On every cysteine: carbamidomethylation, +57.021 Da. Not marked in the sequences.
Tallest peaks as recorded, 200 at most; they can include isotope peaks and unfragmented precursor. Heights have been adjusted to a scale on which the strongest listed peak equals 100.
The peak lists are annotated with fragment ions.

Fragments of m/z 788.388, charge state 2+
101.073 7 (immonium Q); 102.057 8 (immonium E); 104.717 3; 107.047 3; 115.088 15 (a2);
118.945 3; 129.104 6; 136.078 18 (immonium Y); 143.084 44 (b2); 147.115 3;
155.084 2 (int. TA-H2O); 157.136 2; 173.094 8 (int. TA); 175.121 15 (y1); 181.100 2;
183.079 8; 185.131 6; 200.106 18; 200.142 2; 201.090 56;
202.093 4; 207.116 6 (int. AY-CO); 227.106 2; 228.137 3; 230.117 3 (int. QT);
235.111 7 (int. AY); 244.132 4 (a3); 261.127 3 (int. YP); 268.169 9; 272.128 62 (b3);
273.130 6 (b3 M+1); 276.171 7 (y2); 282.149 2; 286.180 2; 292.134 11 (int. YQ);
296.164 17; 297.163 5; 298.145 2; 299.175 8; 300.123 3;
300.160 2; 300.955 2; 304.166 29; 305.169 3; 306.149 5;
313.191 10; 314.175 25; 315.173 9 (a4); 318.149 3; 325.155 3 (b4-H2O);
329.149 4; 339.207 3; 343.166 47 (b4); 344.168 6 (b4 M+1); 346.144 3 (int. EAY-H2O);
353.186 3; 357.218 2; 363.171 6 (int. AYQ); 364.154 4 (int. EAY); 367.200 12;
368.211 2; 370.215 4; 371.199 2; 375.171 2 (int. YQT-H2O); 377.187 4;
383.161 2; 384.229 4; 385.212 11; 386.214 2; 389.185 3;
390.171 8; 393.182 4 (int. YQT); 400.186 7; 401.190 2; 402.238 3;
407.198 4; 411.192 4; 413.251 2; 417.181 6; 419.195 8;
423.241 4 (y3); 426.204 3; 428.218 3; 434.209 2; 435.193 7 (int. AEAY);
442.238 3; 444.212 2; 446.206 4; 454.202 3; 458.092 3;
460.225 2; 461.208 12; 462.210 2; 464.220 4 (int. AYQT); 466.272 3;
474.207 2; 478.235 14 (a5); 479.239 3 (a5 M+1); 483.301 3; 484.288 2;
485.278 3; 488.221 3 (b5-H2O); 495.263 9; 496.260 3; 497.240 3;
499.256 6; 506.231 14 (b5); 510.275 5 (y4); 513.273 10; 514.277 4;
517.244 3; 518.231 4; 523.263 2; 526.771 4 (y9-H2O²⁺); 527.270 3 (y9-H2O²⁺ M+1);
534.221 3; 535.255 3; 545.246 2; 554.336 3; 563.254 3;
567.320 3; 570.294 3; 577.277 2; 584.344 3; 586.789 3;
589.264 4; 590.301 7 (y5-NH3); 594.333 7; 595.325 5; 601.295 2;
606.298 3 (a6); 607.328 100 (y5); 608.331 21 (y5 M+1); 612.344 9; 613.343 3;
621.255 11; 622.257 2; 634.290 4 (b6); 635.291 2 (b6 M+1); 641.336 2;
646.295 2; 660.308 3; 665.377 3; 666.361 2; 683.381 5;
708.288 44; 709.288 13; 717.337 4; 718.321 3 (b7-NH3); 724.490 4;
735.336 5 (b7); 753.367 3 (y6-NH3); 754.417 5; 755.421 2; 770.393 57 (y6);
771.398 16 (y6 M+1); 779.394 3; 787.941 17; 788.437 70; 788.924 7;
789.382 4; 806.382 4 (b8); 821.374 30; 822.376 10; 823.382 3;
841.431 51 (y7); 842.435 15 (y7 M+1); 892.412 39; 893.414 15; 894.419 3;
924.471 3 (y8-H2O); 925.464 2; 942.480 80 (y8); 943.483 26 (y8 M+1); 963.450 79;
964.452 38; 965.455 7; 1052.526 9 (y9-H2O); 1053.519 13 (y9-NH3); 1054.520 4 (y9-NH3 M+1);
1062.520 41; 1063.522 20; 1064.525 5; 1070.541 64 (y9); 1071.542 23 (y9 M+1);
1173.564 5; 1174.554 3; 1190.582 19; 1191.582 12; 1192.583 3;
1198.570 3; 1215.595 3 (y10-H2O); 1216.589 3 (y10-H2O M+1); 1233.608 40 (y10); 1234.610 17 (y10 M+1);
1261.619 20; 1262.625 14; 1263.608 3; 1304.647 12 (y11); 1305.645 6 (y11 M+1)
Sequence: AAEAYQTAYPSFTR (high, 99%)
PTMs: none; Elemental formula: C71H102N18O23; Monoisotopic mass: 1574.7365 Da; Share of listed intensity explained: 47%; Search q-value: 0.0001; From protein: Tetratricopeptide repeat protein (RAK27_17525, A0AAW9K0T1); Protein positions: 359-372; Observed mass: 1574.761 Da; Residues whose order the peaks leave open: none
Looks chimeric with: EAIAQVAAISSDDER (2+, m/z 787.90): b2 201.090, y2 304.166, b3 314.175, b4 385.212, y3 419.195, b5 513.273, y4 534.221, b6 612.344, y5 621.255, b7 683.381, y6 708.288, b8 754.417, y7 821.374, y8 892.412, y9 963.450, y10 1062.520, y11 1190.582, y12 1261.619

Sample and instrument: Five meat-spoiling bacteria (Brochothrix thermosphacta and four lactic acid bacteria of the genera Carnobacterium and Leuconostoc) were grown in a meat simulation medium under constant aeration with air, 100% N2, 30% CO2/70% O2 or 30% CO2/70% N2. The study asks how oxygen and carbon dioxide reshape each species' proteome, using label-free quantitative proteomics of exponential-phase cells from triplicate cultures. Sample details: material: bacterial cells; medium: meat simulation medium; time: exponential growth phase. The sample was digested using trypsin. Acquisition: HCD on Q Exactive HF-X.